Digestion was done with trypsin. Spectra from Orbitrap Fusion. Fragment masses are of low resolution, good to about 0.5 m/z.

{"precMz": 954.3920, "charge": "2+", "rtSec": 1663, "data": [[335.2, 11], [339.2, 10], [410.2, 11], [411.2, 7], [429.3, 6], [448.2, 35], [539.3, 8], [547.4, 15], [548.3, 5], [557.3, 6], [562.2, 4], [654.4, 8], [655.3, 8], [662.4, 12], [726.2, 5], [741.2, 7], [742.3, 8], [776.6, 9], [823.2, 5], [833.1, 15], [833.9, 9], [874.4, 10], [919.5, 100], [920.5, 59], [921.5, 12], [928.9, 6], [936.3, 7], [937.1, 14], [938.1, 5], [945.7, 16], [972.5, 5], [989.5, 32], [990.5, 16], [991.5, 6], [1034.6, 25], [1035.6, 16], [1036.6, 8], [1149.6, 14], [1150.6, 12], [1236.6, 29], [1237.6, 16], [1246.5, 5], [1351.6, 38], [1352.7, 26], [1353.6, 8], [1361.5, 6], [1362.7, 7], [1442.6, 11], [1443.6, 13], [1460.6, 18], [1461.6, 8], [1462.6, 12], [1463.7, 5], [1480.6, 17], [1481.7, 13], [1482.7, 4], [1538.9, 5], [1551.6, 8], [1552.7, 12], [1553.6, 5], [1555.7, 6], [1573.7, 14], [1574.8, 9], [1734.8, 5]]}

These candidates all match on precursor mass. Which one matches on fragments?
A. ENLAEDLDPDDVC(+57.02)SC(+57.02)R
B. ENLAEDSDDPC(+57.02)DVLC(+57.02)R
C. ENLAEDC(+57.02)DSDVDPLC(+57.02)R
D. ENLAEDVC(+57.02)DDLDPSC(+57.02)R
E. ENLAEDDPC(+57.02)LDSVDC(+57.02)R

B, ENLAEDSDDPC(+57.02)DVLC(+57.02)R. The matched b and y ions number 11 for A, 21 for B, 15 for C, 10 for D and 10 for E.

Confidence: 99%
Ion assignments:
335.2 → y2
339.2 → b3-H2O
410.2 → b4-H2O
448.2 → y3
539.3 → b5-H2O
547.4 → y4
548.3 → y4 M+1
557.3 → b5
654.4 → b6-H2O
655.3 → b6-NH3
662.4 → y5
742.3 → b7-NH3
776.6 → y13(2+)
833.1 → y14(2+)
874.4 → b8
919.5 → y7
920.5 → y7 M+1
945.7 → precursor-H2O(2+)
972.5 → b9-NH3
989.5 → b9
990.5 → b9 M+1
1034.6 → y8
1035.6 → y8 M+1
1149.6 → y9
1150.6 → y9 M+1
1236.6 → y10
1237.6 → y10 M+1
1246.5 → b11
1351.6 → y11
1352.7 → y11 M+1
1361.5 → b12
1442.6 → b13-H2O
1443.6 → b13-NH3
1460.6 → b13
1461.6 → b13 M+1
1462.6 → y12-H2O
1480.6 → y12
1481.7 → y12 M+1
1551.6 → y13
1555.7 → b14-H2O
1573.7 → b14
1574.8 → b14 M+1